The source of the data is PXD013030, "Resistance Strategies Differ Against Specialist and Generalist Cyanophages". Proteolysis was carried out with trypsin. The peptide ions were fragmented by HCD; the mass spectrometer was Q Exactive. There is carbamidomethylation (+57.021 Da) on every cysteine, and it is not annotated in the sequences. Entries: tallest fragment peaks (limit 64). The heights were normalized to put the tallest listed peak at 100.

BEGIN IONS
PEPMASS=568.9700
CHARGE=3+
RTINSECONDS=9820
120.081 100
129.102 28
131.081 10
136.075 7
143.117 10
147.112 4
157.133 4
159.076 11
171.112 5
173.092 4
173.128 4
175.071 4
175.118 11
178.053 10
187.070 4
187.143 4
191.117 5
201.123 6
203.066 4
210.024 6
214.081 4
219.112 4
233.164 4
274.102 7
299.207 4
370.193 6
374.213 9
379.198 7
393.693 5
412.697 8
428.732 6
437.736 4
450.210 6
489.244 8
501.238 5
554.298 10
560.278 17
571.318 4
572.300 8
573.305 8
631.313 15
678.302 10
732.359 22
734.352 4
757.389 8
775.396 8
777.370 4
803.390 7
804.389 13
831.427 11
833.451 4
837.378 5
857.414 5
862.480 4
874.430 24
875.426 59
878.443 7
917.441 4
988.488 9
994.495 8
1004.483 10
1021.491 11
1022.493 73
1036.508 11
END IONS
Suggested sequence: MKS(fo)VVTTVVTAADAAGR
Confidence: tentative, 55%
Close rivals: (fo)-MKSVVTTVVTAADAAGR (speculative, 20%); MK(fo)SVVTTVVTAADAAGR (speculative, 10%)
The site of the modification is ambiguous.
Peak identities, taking the likeliest candidate:
732.36: y8
560.28: y6
631.31: y7
175.12: y1
831.43: y9
374.21: y4
775.40: b7
489.24: y5
573.31: b5
757.39: b7-H2O
379.20: b7-H2O^2+
428.73: b8-H2O^2+
437.74: b8^2+